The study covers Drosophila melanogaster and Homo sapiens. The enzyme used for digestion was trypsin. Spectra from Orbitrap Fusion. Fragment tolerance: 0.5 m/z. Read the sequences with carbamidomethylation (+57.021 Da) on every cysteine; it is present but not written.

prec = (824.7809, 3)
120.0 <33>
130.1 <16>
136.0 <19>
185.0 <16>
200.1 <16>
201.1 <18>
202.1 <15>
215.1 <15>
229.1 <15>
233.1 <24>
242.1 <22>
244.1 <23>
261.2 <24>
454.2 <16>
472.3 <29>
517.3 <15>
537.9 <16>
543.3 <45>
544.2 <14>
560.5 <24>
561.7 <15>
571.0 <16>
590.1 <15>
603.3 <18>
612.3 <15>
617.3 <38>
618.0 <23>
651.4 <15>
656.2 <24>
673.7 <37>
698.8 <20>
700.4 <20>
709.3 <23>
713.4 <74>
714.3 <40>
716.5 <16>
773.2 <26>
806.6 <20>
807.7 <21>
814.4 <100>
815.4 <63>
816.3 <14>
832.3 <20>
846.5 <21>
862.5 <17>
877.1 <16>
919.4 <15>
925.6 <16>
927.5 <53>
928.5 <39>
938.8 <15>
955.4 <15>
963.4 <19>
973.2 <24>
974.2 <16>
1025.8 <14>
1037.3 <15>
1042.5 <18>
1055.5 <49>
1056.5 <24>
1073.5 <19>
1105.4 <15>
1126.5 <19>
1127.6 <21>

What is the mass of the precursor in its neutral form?
2471.321 Da, i.e. (m/z − 1.00728) × 3.

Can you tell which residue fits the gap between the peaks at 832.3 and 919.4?
The gap comes to 87.1. The residue that fits is serine (S), residue mass 87.0.

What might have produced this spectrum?
IFSSM(ox)HISGEQLAQLTGIAALLR
Confidence: firm

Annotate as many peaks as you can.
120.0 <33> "immonium F"
130.1 <16> "?"
136.0 <19> "?"
185.0 <16> "?"
200.1 <16> "?"
201.1 <18> "y3²⁺"
202.1 <15> "?"
215.1 <15> "?"
229.1 <15> "?"
233.1 <24> "a2"
242.1 <22> "?"
244.1 <23> "?"
261.2 <24> "b2"
454.2 <16> "y4-H2O"
472.3 <29> "y4"
517.3 <15> "?"
537.9 <16> "?"
543.3 <45> "y5"
544.2 <14> "y5 iso1"
560.5 <24> "?"
561.7 <15> "?"
571.0 <16> "?"
590.1 <15> "?"
603.3 <18> "?"
612.3 <15> "?"
617.3 <38> "b11²⁺"
618.0 <23> "?"
651.4 <15> "?"
656.2 <24> "y6"
673.7 <37> "b12²⁺"
698.8 <20> "?"
700.4 <20> "b13-H2O²⁺"
709.3 <23> "b13²⁺ or y20³⁺"
713.4 <74> "y7"
714.3 <40> "y7 iso1"
716.5 <16> "?"
773.2 <26> "?"
806.6 <20> "?"
807.7 <21> "?"
814.4 <100> "y8"
815.4 <63> "y8 iso1"
816.3 <14> "?"
832.3 <20> "b7"
846.5 <21> "?"
862.5 <17> "?"
877.1 <16> "?"
919.4 <15> "b8"
925.6 <16> "?"
927.5 <53> "y9"
928.5 <39> "y9 iso1"
938.8 <15> "?"
955.4 <15> "?"
963.4 <19> "?"
973.2 <24> "?"
974.2 <16> "?"
1025.8 <14> "?"
1037.3 <15> "?"
1042.5 <18> "?"
1055.5 <49> "y10"
1056.5 <24> "y10 iso1"
1073.5 <19> "?"
1105.4 <15> "b10"
1126.5 <19> "y11"
1127.6 <21> "?"

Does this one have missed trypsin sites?
Missed cleavages: none.